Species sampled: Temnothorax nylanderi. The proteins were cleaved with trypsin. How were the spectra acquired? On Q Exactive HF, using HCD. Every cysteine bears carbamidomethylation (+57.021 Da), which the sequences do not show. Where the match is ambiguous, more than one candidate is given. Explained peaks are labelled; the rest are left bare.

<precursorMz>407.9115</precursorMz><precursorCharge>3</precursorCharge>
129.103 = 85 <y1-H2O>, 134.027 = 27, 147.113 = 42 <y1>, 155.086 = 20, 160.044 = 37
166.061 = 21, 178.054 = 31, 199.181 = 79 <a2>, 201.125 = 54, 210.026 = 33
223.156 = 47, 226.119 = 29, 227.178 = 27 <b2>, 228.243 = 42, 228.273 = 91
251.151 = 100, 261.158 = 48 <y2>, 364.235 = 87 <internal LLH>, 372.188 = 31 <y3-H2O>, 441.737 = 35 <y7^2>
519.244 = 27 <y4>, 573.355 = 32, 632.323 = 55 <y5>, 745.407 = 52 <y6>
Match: LLLHILEENK (firm, 99%)
Monoisotopic mass: 1220.7129 Da | Share of listed intensity explained: 50% | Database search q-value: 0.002 | Protein: Hemolymph lipopolysaccharide-binding protein-like isoform X1 (LOC112466952, A0A6J1R7S9) | Neutral mass: 1220.713 Da | Order not shown by the fragments: none